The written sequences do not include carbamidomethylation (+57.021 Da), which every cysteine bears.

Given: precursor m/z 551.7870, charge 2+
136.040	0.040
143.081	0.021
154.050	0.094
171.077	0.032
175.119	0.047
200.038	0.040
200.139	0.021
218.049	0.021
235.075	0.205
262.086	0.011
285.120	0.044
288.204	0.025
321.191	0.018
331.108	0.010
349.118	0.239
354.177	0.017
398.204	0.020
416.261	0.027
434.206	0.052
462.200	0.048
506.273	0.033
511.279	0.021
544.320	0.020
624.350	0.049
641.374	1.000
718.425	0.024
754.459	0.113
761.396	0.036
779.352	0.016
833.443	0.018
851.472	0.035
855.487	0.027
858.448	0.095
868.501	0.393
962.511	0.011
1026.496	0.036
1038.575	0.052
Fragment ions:
175.12 y1 +R
288.20 y2 +L
416.26 y3 +Q
544.32 y4 +Q
641.37 y5 +P
321.19 y5^2+
754.46 y6 +L
868.50 y7 +N
235.08 b2 +SM[Oxidation]
349.12 b3 +N
462.20 b4 +L
624.35 y5-NH3
851.47 y7-NH3
171.08 b2-CH4SO
285.12 b3-CH4SO
331.11 b3-H2O
398.20 b4-CH4SO
434.21 a4
262.09 M[Oxidation]N internal
354.18 PQQ internal
Proposed sequence: SM[Oxidation]NLPQQLR (99%)
PTMs: oxidation on M2
Explained intensity: 80%
Bond coverage: 7 of 8
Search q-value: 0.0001
Measured neutral mass: 1101.559 Da
Residues the ladder does not order: S1-M2

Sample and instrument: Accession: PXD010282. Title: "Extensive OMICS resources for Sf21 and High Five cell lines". The study's record names Spodoptera frugiperda and Trichoplusia ni. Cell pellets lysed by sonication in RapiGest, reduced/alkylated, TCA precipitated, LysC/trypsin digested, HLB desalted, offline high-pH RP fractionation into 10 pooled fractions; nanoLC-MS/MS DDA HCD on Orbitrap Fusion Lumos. Recorded for this sample: strain: High Five; material: cells; extract: tryptic peptides, high pH reversed-phase prefractionated; method: MaxQuant Andromeda peak list, HCD FTMS. The proteins had been digested by trypsin. Multiply charged fragments may be listed at their singly charged m/z, since the data were charge-deconvoluted.